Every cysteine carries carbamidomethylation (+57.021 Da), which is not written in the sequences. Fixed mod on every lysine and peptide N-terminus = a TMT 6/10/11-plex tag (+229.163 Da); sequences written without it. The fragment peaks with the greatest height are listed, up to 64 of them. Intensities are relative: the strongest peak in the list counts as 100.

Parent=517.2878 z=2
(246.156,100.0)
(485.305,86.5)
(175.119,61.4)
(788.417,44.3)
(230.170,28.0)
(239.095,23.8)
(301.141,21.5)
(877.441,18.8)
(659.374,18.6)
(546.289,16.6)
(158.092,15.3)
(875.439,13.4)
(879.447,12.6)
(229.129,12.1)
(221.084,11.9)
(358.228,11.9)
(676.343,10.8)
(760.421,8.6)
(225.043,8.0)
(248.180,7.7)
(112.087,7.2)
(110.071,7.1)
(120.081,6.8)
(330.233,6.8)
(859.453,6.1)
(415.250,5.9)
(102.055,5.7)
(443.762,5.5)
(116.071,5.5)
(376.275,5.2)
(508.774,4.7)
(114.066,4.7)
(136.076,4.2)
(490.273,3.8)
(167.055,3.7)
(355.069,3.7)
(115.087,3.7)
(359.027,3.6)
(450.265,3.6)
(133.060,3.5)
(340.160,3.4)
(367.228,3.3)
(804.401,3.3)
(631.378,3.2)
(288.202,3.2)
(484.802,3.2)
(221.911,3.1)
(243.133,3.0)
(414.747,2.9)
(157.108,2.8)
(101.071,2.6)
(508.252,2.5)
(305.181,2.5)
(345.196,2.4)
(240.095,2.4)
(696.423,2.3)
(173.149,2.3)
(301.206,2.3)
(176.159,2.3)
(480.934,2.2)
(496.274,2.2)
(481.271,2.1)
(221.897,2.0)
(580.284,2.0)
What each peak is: y1+ +R at 175.119 | y2+ +A at 246.156 | y6+ at 676.343 | b1+ +Q at 358.228 | b2+ +G at 415.250 | b3+ +M at 546.289 | b4+ +L at 659.374 | b5+ +E at 788.417 | b6+ +A at 859.453 | y1-H2O+ at 157.108 | y1-NH3+ at 158.092 | y2-NH3+ at 229.129 | a1+ at 330.233 | a4+ at 631.378 | a5+ at 760.421 | prec-NH3++ at 508.774 | internal LE at 243.133 | imm Q at 101.071 | imm E at 102.055 | imm R-NH3 at 112.087 | intact tag at 230.170
Likeliest peptide: QGMLEAR
Estimated probability: 95%
Mods: only the fixed ones
Formula: C40[13C]4H77N12[15N]O13S
Calculated mass: 1032.5589 Da
Precursor error: +2.1 ppm
Backbone bonds with an ion: 6 of 6
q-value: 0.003
Protein match: Transcription elongation factor GreA (greA, A0A6P1ZF52)
Location: 54-60
Taxon: Oceanidesulfovibrio marinus
Order not fixed by the main ion series: none

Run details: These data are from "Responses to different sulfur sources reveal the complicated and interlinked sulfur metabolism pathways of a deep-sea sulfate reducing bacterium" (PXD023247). The sample was obtained from Oceanidesulfovibrio marinus. Conditions of this sample: run type: fraction series; strain: CS1; material: cells. Proteolytic enzyme: trypsin. For these measurements the instrument was Q Exactive Plus and fragmentation was done by HCD.